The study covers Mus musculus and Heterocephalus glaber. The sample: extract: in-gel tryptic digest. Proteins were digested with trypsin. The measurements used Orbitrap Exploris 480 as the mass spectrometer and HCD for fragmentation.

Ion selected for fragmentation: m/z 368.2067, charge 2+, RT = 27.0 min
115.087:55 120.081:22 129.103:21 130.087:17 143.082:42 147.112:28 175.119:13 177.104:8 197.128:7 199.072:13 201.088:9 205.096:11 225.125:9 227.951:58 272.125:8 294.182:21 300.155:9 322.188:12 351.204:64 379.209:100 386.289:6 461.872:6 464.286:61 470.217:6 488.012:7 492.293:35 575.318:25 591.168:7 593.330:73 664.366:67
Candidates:
1. AAEIFGK (98%)
Mods: none; Chemical formula: C34H54N8O10; Precursor error: +3.5 ppm; Observed mass: 734.399 Da
Ions assigned:
mz,ion
115.09,a(2)
120.08,immonium F
129.10,y(1)-H2O
130.09,y(1)-NH3
143.08,b(2)
147.11,y(1)
177.10,internal-FG-CO
201.09,internal-AE
205.10,internal-FG
272.13,b(3)
351.20,y(3)
464.29,y(4)
575.32,y(5)-H2O
593.33,y(5)
664.37,y(6)